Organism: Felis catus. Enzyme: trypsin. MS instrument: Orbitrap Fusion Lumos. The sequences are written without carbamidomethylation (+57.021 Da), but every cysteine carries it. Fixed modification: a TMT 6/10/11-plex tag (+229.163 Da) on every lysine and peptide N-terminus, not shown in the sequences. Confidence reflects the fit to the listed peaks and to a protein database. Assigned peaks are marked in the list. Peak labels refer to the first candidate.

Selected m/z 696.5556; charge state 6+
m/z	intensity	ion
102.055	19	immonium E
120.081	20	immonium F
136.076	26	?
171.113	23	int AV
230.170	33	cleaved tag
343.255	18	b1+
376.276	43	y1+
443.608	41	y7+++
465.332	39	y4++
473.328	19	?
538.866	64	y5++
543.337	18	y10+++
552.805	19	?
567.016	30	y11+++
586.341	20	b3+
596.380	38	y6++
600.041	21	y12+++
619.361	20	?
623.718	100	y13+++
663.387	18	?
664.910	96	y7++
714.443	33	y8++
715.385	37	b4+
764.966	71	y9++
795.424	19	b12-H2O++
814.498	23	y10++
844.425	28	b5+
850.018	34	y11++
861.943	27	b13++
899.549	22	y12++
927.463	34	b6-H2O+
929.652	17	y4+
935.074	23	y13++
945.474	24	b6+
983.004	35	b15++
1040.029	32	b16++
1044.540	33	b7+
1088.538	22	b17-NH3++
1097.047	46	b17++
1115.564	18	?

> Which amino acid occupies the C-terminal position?
K, that is, lysine.

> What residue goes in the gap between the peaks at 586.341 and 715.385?
It works out to 129.044, which fits glutamate (E) (residue mass 129.043).

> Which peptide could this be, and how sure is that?
LENEETVLLEAHDLENNIAVAVTVHDFPVKK
How sure: 99%

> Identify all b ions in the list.
b1, b3, b4, b5, b6, b7, b13, b15, b16 and b17.

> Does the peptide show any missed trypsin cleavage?
Cleavage did not occur after K30; the total is 1.

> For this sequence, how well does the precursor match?
The m/z should be 696.5561 in theory, so the error is -0.7 ppm.

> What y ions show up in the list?
y1, y4, y5, y6, y7, y8, y9, y10, y11, y12 and y13.